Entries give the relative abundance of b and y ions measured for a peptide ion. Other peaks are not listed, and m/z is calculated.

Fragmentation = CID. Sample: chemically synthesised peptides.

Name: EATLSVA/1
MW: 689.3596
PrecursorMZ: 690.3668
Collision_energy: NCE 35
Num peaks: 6
302.135 4 b3
389.239 4 y4
415.219 13 b4
490.287 7 y5
502.251 24 b5
601.319 100 b6

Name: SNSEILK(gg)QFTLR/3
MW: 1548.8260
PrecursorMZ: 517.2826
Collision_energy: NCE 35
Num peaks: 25
175.119 4 y1
202.082 22 b2
268.663 4 y4(2+)
288.203 11 y2
289.114 6 b3
332.692 12 y5(2+)
389.251 55 y3
418.157 6 b4
443.735 24 b7(2+)
453.761 89 y6(2+)
507.764 18 b8(2+)
510.303 45 y7(2+)
531.241 10 b5
536.319 74 y4
566.846 45 y8(2+)
581.299 11 b9(2+)
631.822 34 b10(2+)
644.325 21 b6
664.378 47 y5
674.883 100 y10(2+)
688.364 2 b11(2+)
731.904 9 y11(2+)
886.463 6 b7
906.516 1 y6
1014.521 2 b8

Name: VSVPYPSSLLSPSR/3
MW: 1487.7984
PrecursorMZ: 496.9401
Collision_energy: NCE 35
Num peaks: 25
175.119 2 y1
187.108 4 b2
223.622 5 y4(2+)
262.151 1 y2
280.164 4 y5(2+)
286.176 7 b3
336.706 1 y6(2+)
359.204 19 y3
380.222 2 y7(2+)
383.229 14 b4
423.738 2 y8(2+)
446.236 41 y4
472.264 10 y9(2+)
546.292 3 b5
553.796 3 y10(2+)
559.320 17 y5
602.322 100 y11(2+)
643.345 7 b6
651.856 21 y12(2+)
695.372 4 y13(2+)
759.436 1 y7
817.409 3 b8
930.493 10 b9
943.521 1 y9
1043.577 2 b10

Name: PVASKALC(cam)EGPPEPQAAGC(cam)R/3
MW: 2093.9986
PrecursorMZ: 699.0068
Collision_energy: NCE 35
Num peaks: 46
268.166 3 b3
335.150 2 y2
355.198 2 b4
380.182 27 y7(2+)
392.171 11 y3
414.226 2 b8(2+)
444.703 3 y8(2+)
463.208 12 y4
478.747 2 b9(2+)
483.293 5 b5
493.230 3 y9(2+)
507.258 5 b10(2+)
534.245 16 y5
541.756 80 y10(2+)
554.330 6 b6
555.784 13 b11(2+)
570.267 14 y11(2+)
604.311 3 b12(2+)
634.788 9 y12(2+)
662.304 5 y6
667.414 21 b7
668.832 61 b13(2+)
714.803 8 y13(2+)
717.358 1 b14(2+)
759.357 78 y7
771.345 4 y14(2+)
781.388 6 b15(2+)
806.864 8 y15(2+)
816.906 9 b16(2+)
827.444 8 b8
852.425 8 b17(2+)
870.911 5 y16(2+)
880.935 6 b18(2+)
888.399 5 y8
914.427 15 y17(2+)
949.946 100 y18(2+)
956.487 15 b9
960.951 1 b19(2+)
985.452 35 y9
999.480 11 y19(2+)
1013.508 37 b10
1082.505 8 y10
1110.561 1 b11
1139.526 5 y11
1268.569 2 y12
1336.657 11 b13

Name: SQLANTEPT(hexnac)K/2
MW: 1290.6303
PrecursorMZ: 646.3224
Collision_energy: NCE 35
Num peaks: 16
216.098 68 b2
329.182 66 b3
400.219 38 b4
446.717 2 y6(2+)
514.262 22 b5
538.777 8 y8(2+)
602.806 5 y9(2+)
615.310 43 b6
677.335 1 y4
744.352 23 b7
778.383 19 y5
841.405 2 b8
892.426 63 y6
963.463 86 y7
1076.547 100 y8
1145.532 6 b9

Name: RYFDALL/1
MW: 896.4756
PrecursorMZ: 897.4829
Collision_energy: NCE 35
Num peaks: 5
320.172 2 b2
467.240 4 b3
582.267 100 b4
653.304 9 b5
766.388 17 b6

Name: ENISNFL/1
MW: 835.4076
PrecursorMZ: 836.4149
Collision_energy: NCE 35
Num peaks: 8
279.170 2 y2
357.177 6 b3
393.213 2 y3
444.209 5 b4
480.245 12 y4
558.252 15 b5
593.329 10 y5
705.320 100 b6

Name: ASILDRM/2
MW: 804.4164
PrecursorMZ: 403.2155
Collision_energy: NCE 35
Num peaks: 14
150.058 11 y1
159.076 13 b2
272.160 19 b3
306.159 9 y2
324.181 49 y5(2+)
328.690 11 b6(2+)
367.697 6 y6(2+)
385.245 41 b4
421.186 54 y3
500.271 2 b5
534.270 100 y4
647.354 43 y5
656.373 19 b6
734.387 3 y6

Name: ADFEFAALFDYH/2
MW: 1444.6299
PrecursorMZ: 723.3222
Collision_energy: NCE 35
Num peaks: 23
319.140 11 y2
334.140 4 b3
418.701 1 y7(2+)
434.167 37 y3
463.182 12 b4
492.235 1 y8(2+)
556.756 1 y9(2+)
581.235 100 y4
610.251 30 b5
630.290 23 y10(2+)
681.288 40 b6
687.804 5 y11(2+)
694.320 58 y5
752.325 35 b7
765.357 58 y6
836.394 45 y7
865.409 76 b8
983.462 37 y8
1012.477 41 b9
1112.505 8 y9
1127.504 7 b10
1259.573 3 y10
1290.568 2 b11

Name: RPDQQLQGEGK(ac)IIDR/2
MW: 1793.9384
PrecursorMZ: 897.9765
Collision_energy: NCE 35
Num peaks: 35
254.161 5 b2
290.146 2 y2
369.188 48 b3
403.230 4 y3
497.247 3 b4
516.314 1 y4
526.760 2 b9(2+)
585.828 1 y10(2+)
625.305 3 b5
640.323 5 b11(2+)
686.420 7 y5
696.865 5 b12(2+)
713.886 2 y12(2+)
738.389 8 b6
743.441 53 y6
753.407 2 b13(2+)
771.400 2 y13(2+)
810.921 3 b14(2+)
819.926 2 y14(2+)
866.448 22 b7
872.484 5 y7
923.469 4 b8
929.505 14 y8
1052.512 38 b9
1057.564 9 y9
1109.533 7 b10
1170.648 9 y10
1279.639 13 b11
1298.706 6 y11
1392.723 9 b12
1426.765 100 y12
1505.807 5 b13
1541.792 56 y13
1620.834 87 b14
1638.845 12 y14

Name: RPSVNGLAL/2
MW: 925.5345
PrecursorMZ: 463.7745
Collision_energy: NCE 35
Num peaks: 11
132.102 2 y1
203.139 20 y2
254.161 3 b2
362.709 18 b7(2+)
398.227 100 b8(2+)
440.262 4 b4
487.287 1 y5
554.305 2 b5
611.326 4 b6
724.410 45 b7
795.447 32 b8